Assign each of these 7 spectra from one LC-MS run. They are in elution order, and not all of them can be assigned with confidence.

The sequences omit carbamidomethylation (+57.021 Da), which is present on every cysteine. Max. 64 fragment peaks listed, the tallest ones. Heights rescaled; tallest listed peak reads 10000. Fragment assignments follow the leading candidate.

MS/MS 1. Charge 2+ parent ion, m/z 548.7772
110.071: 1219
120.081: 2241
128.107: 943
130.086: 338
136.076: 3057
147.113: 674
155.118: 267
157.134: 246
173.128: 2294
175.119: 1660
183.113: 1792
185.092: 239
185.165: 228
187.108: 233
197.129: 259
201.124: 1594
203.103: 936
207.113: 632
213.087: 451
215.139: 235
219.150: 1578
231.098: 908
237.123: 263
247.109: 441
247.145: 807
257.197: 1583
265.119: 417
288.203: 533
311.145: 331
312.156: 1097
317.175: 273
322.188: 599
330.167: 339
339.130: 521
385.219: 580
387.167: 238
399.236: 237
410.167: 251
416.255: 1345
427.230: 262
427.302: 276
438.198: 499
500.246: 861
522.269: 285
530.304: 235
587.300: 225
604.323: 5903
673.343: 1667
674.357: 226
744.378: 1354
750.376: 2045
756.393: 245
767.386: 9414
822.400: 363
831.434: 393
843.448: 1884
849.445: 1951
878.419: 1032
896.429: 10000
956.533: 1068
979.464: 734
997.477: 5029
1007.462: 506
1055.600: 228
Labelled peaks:
175.119  y1
288.203  y2
604.323  y5
767.386  y6
896.429  y7
997.477  y8
201.124  b2
330.167  b3
399.236  y3-17
587.300  y5-17
878.419  y7-18
979.464  y8-18
183.113  b2-18
312.156  b3-18
173.128  a2
203.103  internal TE-28
213.087  internal TE-18
231.098  internal TE
136.076  imm. Y
Top candidate: VTEYGMQLR
Confidence: confident

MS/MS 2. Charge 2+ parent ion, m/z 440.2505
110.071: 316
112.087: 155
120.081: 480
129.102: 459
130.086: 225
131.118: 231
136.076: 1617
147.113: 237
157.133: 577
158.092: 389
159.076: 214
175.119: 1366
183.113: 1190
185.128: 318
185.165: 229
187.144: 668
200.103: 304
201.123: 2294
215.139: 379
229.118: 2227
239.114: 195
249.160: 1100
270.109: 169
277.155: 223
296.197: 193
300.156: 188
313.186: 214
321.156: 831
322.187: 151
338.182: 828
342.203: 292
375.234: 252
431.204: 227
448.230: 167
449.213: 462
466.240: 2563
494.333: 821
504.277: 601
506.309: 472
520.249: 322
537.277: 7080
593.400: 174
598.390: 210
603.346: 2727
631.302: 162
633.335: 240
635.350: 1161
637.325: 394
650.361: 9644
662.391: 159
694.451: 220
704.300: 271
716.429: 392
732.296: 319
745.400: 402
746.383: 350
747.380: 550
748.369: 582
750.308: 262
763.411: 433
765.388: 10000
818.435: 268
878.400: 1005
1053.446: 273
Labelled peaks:
175.119  y1
375.234  y3
504.277  y4
603.346  y5
716.429  y6
277.155  b2
158.092  y1-17
249.160  a2
112.087  imm. R-17
136.076  imm. Y
Top candidate: YIVEISR
Confidence: leaning

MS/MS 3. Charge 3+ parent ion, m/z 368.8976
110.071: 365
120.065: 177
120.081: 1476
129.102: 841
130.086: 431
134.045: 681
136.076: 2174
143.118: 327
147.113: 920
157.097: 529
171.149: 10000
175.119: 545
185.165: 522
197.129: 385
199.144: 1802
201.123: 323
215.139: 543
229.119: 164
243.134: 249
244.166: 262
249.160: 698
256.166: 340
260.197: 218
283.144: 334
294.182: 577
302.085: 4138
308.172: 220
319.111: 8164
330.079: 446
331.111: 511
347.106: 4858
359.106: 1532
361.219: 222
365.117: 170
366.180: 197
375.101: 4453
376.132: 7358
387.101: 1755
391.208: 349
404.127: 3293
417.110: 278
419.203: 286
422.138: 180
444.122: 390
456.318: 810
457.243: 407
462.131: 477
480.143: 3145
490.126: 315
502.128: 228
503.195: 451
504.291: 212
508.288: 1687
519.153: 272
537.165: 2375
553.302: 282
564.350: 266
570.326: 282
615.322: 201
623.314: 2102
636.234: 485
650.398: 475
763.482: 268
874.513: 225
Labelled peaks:
175.119  y1
650.398  y5
763.482  y6
229.119  b2
504.291  y4-18
201.123  a2
136.076  imm. Y
Top candidate: VEILKALYR
Confidence: tentative

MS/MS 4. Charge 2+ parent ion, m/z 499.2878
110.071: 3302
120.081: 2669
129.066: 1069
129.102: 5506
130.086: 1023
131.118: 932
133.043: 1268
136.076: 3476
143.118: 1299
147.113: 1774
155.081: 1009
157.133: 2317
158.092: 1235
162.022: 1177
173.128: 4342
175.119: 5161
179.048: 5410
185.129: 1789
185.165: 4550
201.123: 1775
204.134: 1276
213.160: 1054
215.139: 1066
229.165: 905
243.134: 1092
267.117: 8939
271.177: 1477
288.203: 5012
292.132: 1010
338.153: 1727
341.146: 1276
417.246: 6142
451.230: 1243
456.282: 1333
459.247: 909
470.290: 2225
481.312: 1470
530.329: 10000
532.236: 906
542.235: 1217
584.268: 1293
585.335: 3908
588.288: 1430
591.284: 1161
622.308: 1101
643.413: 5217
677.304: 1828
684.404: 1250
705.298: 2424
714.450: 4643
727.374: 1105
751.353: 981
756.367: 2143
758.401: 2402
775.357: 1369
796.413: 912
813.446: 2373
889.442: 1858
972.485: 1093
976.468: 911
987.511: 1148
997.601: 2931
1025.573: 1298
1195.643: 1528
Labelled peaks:
175.119  y1
288.203  y2
585.335  y5
684.404  y6
813.446  y7
185.129  b2
158.092  y1-17
271.177  y2-17
796.413  y7-17
157.133  a2
Top candidate: ALEVPEAIR
Confidence: fairly confident

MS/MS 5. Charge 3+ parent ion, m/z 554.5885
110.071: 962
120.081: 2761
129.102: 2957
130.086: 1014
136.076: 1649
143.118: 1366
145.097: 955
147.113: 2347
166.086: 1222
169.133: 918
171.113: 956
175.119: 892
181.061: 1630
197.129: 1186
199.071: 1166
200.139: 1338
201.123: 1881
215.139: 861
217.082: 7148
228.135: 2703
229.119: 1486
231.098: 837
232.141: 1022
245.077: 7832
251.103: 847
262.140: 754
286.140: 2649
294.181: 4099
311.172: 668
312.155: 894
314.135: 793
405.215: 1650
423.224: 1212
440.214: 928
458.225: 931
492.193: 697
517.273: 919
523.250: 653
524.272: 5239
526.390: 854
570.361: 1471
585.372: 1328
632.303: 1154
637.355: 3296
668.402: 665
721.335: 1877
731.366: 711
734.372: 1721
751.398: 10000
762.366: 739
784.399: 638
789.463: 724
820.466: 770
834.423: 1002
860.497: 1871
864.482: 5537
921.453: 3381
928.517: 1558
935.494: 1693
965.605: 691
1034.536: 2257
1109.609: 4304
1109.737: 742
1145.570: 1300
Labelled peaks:
147.113  y1
523.250  y5
229.119  b2
286.140  b3
129.102  y1-18
130.086  y1-17
201.123  a2
110.071  imm. H
120.081  imm. F
Top candidate: LDGHEELDMVDFGGK
Confidence: doubtful
Probable second peptide in the scan: KLTVEPPYVDIGDGR [z=3] - y1 175.119, y2 232.141, y5 517.273, y6 632.303, b6 668.402, y7 731.366, b8 928.517

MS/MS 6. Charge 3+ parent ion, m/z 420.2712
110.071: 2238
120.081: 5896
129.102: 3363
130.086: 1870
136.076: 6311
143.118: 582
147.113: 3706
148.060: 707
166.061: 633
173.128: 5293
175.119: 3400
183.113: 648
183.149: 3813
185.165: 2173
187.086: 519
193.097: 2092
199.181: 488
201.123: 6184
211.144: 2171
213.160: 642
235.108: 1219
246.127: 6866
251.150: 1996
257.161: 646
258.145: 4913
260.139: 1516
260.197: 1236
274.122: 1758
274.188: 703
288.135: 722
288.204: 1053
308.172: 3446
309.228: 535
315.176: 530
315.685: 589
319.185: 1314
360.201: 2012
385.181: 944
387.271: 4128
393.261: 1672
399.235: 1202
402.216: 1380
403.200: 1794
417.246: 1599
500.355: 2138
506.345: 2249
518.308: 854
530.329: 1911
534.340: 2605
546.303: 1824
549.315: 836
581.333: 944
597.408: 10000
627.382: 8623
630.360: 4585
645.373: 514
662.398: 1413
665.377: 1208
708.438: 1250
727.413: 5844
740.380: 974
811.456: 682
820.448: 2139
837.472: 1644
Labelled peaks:
175.119  y1
274.188  y2
387.271  y3
500.355  y4
597.408  y5
251.150  b2
308.172  b3
534.340  b5
662.398  b6
257.161  y2-17
708.438  y6-17
645.373  b6-17
506.345  a5
110.071  imm. H
Top candidate: IHGLIQPIIVR
Confidence: confident

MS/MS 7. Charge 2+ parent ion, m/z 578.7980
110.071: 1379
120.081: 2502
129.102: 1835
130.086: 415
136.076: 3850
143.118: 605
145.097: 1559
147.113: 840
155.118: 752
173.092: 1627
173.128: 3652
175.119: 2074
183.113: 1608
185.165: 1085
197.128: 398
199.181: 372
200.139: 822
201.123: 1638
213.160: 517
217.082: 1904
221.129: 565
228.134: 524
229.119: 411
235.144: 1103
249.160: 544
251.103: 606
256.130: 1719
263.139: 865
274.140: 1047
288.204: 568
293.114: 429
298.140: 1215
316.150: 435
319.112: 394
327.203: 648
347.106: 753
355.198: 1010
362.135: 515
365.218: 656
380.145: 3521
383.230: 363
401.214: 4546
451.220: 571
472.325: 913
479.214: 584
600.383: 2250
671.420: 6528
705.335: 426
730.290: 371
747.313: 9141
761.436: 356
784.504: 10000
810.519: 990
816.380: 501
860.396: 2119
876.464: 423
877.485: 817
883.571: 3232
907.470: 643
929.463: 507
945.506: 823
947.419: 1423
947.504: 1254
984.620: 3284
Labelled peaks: nothing assigned
Top candidate: not identified

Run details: Digest: trypsin. These spectra were measured on Orbitrap Exploris 480.